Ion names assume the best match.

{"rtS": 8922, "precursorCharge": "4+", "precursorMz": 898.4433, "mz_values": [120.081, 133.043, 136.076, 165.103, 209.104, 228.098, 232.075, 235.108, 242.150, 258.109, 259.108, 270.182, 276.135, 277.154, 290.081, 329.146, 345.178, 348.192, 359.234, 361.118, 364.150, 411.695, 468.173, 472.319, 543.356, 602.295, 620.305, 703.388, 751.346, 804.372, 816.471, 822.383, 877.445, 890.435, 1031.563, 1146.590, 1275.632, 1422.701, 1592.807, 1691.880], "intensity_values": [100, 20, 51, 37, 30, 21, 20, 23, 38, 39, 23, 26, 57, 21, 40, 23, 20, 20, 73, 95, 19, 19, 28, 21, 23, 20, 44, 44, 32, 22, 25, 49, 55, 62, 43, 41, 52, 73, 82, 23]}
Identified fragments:
* 359.234 = y3 +HAK[+4.0251]
* 472.319 = y4 +I
* 543.356 = y5 +A
* 703.388 = y6 +C[+57.0215]
* 816.471 = y7 +L
* 1031.563 = y9 +TN
* 1146.590 = y10 +D
* 1275.632 = y11 +E
* 1422.701 = y12 +F
* 1592.807 = y14 +GL
* 1691.880 = y15 +V
* 276.135 = b2 +FQ
* 620.305 = b6
* 751.346 = b7 +M
* 822.383 = b8 +A
* 259.108 = b2-NH3
* 602.295 = b6-H2O
* 804.372 = b8-H2O
* 209.104 = int. HA
* 232.075 = int. AC[+57.0215]
* 235.108 = int. AY
* 242.150 = int. LQ
* 258.109 = int. QE
* 270.182 = int. LVG
* 277.154 = int. YL
* 290.081 = int. C[+57.0215]E
* 329.146 = int. QEA
* 345.178 = int. SSAV
* 348.192 = int. AYL
* 361.118 = int. EAC[+57.0215]
* 364.150 = int. EAY
* 120.081 = Imm-F
* 133.043 = Imm-C(cam)
* 136.076 = Imm-Y
Sequence: FQSSAVMALQEAC[+57.0215]EAYLVGLFEDTNLC[+57.0215]AIHAK[+4.0251] (90%)
Molecular formula: C157H240[2H]4N40O50S3
Calculated monoisotopic mass: 3589.7193 Da
Mass error: +6.9 ppm
Explained intensity: 86%
Residues the ladder does not order: F1-Q2, S3-V6, L9-L17, G19-L20, T24-N25, H30-K32

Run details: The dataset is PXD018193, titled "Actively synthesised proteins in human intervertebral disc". Sample: Homo sapiens. Recorded for this sample: material: nucleus pulposus; clinical group: adolescent idiopathic scoliosis (young, non-degenerated); treatment: ex vivo explant culture with heavy arginine and lysine in hypoxia (1% oxygen); time: 7 days; medium: arginine- and lysine-free alpha-MEM with 10% dialysed FBS, Arg6 and Lys4. The peptides result from digestion with trypsin. The peptide ions were fragmented by HCD; the mass spectrometer was Orbitrap Fusion Lumos.